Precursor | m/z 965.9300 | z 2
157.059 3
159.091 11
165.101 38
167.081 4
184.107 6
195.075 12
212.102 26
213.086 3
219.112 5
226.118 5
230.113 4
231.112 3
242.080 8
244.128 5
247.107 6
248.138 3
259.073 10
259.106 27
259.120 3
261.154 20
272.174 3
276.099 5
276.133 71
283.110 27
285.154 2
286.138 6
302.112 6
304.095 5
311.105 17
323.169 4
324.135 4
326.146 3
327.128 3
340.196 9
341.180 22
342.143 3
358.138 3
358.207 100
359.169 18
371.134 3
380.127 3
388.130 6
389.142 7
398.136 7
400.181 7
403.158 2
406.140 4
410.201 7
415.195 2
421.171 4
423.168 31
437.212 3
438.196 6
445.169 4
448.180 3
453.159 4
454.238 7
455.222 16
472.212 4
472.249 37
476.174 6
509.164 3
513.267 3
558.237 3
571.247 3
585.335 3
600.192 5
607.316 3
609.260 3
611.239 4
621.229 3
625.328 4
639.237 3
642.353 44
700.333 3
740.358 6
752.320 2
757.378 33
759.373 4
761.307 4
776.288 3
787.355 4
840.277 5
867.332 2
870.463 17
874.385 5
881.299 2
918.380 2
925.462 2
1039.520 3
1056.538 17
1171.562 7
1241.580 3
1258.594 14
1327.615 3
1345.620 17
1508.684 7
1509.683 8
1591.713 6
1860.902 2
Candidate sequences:
* FQM[Oxidation]YSSDWIDGLNPNK - 0.99
Mods: oxidation on M3
Calculated monoisotopic mass: 1929.8567 Da
Mass error: -5.8 ppm
Intensity explained: 74%
Backbone bonds with an ion: 13 of 15
Protein: Glutamate dehydrogenase (Fjoh_0709, A5FM17)
Organism: Flavobacterium johnsoniae
Observed mass: 1929.845 Da
Peak labels:
- 261.15: y(2) +NK
- 358.21: y(3) +P
- 472.25: y(4) +N
- 585.34: y(5) +L
- 642.35: y(6) +G
- 757.38: y(7) +D
- 870.46: y(8) +I
- 1056.54: y(9) +W
- 1171.56: y(10) +D
- 1258.59: y(11) +S
- 1345.62: y(12) +S
- 1508.68: y(13) +Y
- 276.13: b(2) +FQ
- 423.17: b(3) +M[Oxidation]
- 244.13: y(2)-NH3
- 340.20: y(3)-H2O
- 341.18: y(3)-NH3
- 454.24: y(4)-H2O
- 455.22: y(4)-NH3
- 625.33: y(6)-NH3
- 740.36: y(7)-NH3
- 1039.52: y(9)-NH3
- 1241.58: y(11)-NH3
- 1327.62: y(12)-H2O
- 259.11: b(2)-NH3
- 359.17: b(3)-CH4SO
- 406.14: b(3)-NH3
- 609.26: b(5)-CH4SO
- 248.14: a(2)
- 184.11: internal NP-CO
- 212.10: internal NP
- 276.10: internal QM[Oxidation]
- 283.11: internal M[Oxidation]Y-CO
- 285.15: internal GLN
- 286.14: internal IDG
- 302.11: internal DW
- 311.11: internal M[Oxidation]Y
- 326.15: internal NPN
- 371.13: internal SDW-H2O
- 380.13: internal M[Oxidation]YS-H2O
- 389.14: internal SDW
- 398.14: internal M[Oxidation]YS
- 400.18: internal DGLN
- 415.20: internal DWI
- 453.16: internal YSSD
- 476.17: internal SSDW
- 159.09: Imm-W
- 1509.68: y(13) iso1

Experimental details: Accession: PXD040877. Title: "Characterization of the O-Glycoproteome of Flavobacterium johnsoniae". organism=Flavobacterium johnsoniae UW101. Conditions of this sample: strain: UW101; material: soluble fraction; extract: SDS-PAGE gel bands, trypsin digest. Protein digestion was performed with trypsin. Analysis was carried out on Orbitrap Fusion Lumos.